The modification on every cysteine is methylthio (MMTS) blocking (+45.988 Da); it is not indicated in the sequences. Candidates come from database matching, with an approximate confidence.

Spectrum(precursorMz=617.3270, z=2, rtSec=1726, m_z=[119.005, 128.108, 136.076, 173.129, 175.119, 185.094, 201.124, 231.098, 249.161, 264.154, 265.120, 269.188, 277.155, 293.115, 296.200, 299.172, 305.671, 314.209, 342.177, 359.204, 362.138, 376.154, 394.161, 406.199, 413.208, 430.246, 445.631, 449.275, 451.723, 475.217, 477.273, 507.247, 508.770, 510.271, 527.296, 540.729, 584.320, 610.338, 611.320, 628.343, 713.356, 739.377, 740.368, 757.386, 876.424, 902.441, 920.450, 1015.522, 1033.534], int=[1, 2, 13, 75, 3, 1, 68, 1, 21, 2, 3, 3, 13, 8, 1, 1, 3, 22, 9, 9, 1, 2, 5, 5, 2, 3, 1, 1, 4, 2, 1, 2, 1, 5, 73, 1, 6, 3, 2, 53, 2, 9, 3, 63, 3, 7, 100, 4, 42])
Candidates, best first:
  SIIYETPAPSR, probability 0.99
Modifications: none; Theoretical neutral mass: 1232.6401 Da; Share of listed intensity explained: 96%; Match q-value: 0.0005; From protein: Acetolactate synthase small subunit, mitochondrial (ILV6, P25605); Residues: 62-72; Species: Saccharomyces cerevisiae; Cleavage: one end was not made by the enzyme; Order not fixed by the main ion series: S1-I2, P9-S10
Identified fragments: Imm-Y 136.076 | a2+ 173.129 | y1+ 175.119 | int PS 185.094 | b2+ 201.124 | int ET 231.098 | int IY-CO 249.161 | y5++ 264.154 | int YE-CO 265.120 | int IY 277.155 | int YE 293.115 | b3-H2O+ 296.200 | y6-H2O++ 305.671 | b3+ 314.209 | y3-NH3+ 342.177 | y3+ 359.204 | int YET-H2O 376.154 | int YET 394.161 | int IYE 406.199 | y4+ 430.246 | a4+ 449.275 | y8-H2O++ 451.723 | b4+ 477.273 | int IYET 507.247 | y5-NH3+ 510.271 | y5+ 527.296 | y6-H2O+ 610.338 | y6-NH3+ 611.320 | y6+ 628.343 | y7-H2O+ 739.377 | y7+ 757.386 | y8-H2O+ 902.441 | y8+ 920.450 | y9-H2O+ 1015.522 | y9+ 1033.534

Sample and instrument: Sample origin: Saccharomyces cerevisiae. The sample: material: mitochondria; method: Orbitrap Exploris 480, DDA positive mode. The peptides result from digestion with trypsin.